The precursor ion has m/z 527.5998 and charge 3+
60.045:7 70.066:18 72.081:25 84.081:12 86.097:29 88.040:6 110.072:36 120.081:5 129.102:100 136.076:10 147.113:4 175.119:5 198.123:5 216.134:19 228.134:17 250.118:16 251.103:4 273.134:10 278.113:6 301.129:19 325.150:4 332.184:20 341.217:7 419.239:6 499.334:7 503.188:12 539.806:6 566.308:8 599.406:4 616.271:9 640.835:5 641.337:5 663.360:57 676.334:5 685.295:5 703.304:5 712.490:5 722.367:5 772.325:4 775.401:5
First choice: HYSDLSSKPFFPR (0.99)
Molecular formula: C74H105N19O20 | Explained intensity: 62% | Cleavages seen: 9 of 12 | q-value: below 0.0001 | From protein: Nucleoside diphosphate kinase (CNAG_02285, J9VM42) | Order taken from the database: S3-D4, S7-K8, F11-P12
Interpreted peaks:
60.045 7 immonium S
70.066 18 immonium P
72.081 25 n/a
84.081 12 immonium K-17
86.097 29 immonium L/I
88.040 6 immonium D
110.072 36 immonium H
120.081 5 immonium F
129.102 100 n/a
136.076 10 immonium Y
147.113 4 n/a
175.119 5 y1
198.123 5 internal SK-18
216.134 19 internal SK
228.134 17 n/a
250.118 16 n/a
251.103 4 internal YS
273.134 10 a2
278.113 6 n/a
301.129 19 b2
325.150 4 n/a
332.184 20 y5^2
341.217 7 n/a
419.239 6 y3
499.334 7 n/a
503.188 12 b4
539.806 6 y9^2
566.308 8 y4
599.406 4 n/a
616.271 9 b5
640.835 5 y11^2
641.337 5 y11^2 iso1
663.360 57 y5
676.334 5 n/a
685.295 5 b6-18
703.304 5 b6
712.490 5 n/a
722.367 5 y12^2
772.325 4 b7-18
775.401 5 n/a

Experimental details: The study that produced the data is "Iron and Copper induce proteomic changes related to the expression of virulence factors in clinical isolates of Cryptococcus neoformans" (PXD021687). The sample analysed here came from Cryptococcus neoformans VNI. Recorded for this sample: strain: clinical isolate 2807 (VNI); material: cytoplasmic protein extract of yeast cells; medium: minimal medium. Protein cleavage by trypsin. Instrument used: Q Exactive HF.